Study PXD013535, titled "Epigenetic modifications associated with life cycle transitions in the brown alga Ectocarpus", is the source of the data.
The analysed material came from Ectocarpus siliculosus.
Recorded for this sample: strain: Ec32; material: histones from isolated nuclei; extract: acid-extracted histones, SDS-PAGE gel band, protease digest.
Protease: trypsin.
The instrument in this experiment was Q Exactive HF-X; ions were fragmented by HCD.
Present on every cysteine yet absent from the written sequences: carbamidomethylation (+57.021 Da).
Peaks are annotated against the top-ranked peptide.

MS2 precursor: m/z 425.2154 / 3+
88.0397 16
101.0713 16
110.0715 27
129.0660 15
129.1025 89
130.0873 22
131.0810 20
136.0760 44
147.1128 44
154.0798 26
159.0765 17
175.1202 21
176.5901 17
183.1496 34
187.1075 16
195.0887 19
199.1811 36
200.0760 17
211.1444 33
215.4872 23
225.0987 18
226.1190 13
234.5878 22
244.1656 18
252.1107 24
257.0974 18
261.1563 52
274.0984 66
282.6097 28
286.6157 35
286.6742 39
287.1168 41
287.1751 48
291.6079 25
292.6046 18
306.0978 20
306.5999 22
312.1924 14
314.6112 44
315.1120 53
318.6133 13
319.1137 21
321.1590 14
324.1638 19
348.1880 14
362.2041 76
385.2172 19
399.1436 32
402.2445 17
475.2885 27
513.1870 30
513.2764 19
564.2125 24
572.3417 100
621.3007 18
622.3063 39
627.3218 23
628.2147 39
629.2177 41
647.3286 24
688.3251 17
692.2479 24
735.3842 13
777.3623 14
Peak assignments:
147.1128	y1+
647.3286	y6+
324.1638	y6++
385.2172	b3+
513.2764	b4+
627.3218	b5+
129.1025	y1-H2O+
130.0873	y1-NH3+
88.0397	D immonium
101.0713	Q immonium
Potential peptides: {"RDLQNPGQAM(ox)K": "very likely"}
Modified residues: oxidation on M10
Chemical formula: C51H88N18O18S
Theoretical neutral mass: 1272.6245 Da
Error: -0.1 ppm
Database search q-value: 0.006
Protein match: Uncharacterized protein (Esi_0308_0008, D7FWL1)
Organism: Ectocarpus siliculosus
Precursor neutral mass: 1272.624 Da
Stretches of unproven order: R1-L3, P6-M10
Likely interfering peptide: HGGM(ox)NDAPLTNK/3 at m/z 424.20, with b2+ 195.0887, b3+ 252.1107, y2+ 261.1563, y3+ 362.2041, b4+ 399.1436, y4+ 475.2885, b5+ 513.1870, y5+ 572.3417, b6+ 628.2147